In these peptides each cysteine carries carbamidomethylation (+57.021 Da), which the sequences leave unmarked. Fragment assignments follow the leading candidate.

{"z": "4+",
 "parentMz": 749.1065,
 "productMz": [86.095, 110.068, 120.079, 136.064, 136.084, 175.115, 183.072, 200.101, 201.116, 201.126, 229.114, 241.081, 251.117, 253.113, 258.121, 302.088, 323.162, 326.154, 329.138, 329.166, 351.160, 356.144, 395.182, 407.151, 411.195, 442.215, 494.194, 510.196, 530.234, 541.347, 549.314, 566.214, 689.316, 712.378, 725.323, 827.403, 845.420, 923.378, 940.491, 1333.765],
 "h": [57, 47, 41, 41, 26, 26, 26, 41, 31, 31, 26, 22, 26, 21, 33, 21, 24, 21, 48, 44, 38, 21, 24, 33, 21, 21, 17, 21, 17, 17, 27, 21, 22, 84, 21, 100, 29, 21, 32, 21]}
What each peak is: 549.314 y4; 712.378 y5; 827.403 y6; 940.491 y7; 200.101 b2; 86.095 imm. L/I; 120.079 imm. F
Putative peptide: AQEVLATANEVADHADAFAELDYNIFR, 60% or something unlisted, 40%

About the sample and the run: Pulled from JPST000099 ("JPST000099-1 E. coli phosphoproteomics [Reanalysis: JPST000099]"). The sample under study is from Escherichia coli. Sample conditions: extract: phosphopeptide enrichment. Enzymatic digestion was performed using trypsin. Spectra were acquired on TripleTOF 5600.